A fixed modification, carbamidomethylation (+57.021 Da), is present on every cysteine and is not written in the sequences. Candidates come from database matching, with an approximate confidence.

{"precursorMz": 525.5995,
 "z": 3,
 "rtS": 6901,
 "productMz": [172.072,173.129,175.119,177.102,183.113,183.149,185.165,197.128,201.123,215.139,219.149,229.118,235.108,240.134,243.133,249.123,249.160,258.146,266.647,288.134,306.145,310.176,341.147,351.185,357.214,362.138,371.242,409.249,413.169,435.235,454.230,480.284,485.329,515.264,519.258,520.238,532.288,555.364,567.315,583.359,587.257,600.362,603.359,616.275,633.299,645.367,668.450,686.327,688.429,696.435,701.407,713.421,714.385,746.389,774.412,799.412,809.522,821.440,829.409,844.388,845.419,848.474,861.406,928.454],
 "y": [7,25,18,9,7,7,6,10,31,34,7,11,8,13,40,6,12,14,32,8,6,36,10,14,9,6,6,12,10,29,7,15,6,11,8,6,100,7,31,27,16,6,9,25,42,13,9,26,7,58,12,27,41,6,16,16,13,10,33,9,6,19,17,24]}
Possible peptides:
1. KEGFGNLDFSAVYK | 99%
Modifications: none; Monoisotopic mass: 1573.7777 Da; Precursor mass error: -0.6 ppm; Matched intensity: 28%; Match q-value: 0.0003; Protein's organism: Aquifex aeolicus; Residues whose order the peaks leave open: K1-E2, G3-G5, Y13-K14
Peak assignments:
240.13 b2-H2O
258.15 b2
288.13 internal-FSA-H2O
306.15 internal-FSA
310.18 y2
409.25 y3
480.28 y4
519.26 b5
567.32 y5
616.28 b6-NH3
633.30 b6
714.39 y6
746.39 b7
829.41 y7
844.39 b8-NH3
861.41 b8
Likely co-fragmented peptide: GASSHFVIELPPYR/3 at m/z 524.94, with y1 175.12, y3 435.24, y4 532.29, b6 587.26, b7 686.33, y6 774.41, b8 799.41, b9 928.45

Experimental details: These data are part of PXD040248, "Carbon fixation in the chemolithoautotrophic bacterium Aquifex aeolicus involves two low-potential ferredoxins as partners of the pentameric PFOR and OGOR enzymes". The sample under study is from Aquifex aeolicus. Proteolysis was carried out with trypsin. Which instrument and fragmentation? Q Exactive and HCD.